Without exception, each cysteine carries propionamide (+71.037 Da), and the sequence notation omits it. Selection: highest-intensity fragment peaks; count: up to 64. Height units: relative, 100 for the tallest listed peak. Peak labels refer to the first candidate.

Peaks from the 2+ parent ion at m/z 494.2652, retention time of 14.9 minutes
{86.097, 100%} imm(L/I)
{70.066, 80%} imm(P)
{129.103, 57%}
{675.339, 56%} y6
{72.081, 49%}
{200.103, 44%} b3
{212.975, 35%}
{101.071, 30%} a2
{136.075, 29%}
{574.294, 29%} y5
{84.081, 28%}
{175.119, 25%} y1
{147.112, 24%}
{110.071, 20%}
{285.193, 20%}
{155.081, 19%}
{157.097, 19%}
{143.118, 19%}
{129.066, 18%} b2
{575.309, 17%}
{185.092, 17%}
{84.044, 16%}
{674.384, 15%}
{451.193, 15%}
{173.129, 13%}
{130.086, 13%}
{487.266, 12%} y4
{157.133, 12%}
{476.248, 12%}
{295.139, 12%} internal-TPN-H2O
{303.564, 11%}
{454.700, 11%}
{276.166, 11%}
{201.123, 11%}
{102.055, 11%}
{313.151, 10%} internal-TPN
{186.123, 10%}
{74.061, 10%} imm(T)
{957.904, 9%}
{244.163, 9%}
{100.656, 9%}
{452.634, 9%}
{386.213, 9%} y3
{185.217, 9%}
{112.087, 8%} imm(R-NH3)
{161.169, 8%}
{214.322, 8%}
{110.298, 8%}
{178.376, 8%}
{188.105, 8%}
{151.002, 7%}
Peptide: AGAITSTPNR (confidence 99%)
Mods: none
Formula: C40H70N14O15
Monoisotopic mass: 986.5145 Da
Precursor mass error: +1.4 ppm
Explained intensity: 42%
Backbone bonds with an ion: 7 of 9
From protein: Protein phosphatase, Mg2+/Mn2+ dependent 1H (PPM1H, A0AAA9S7P9)
Position in protein: 107-116
Species: Bos taurus
Measured neutral mass: 986.516 Da
Order not shown by the fragments: A1-G2, P8-N9

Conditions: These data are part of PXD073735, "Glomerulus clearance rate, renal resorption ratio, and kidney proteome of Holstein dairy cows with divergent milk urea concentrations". Derived from Bos taurus. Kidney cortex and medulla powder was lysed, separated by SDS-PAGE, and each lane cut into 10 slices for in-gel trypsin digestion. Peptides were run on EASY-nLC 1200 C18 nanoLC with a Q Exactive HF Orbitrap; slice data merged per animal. Sample details: strain: German Holstein; material: kidney cortex and medulla; medium: total mixed ration, 15% crude protein. Proteins were proteolysed with trypsin. Note that the instrument was Q Exactive HF.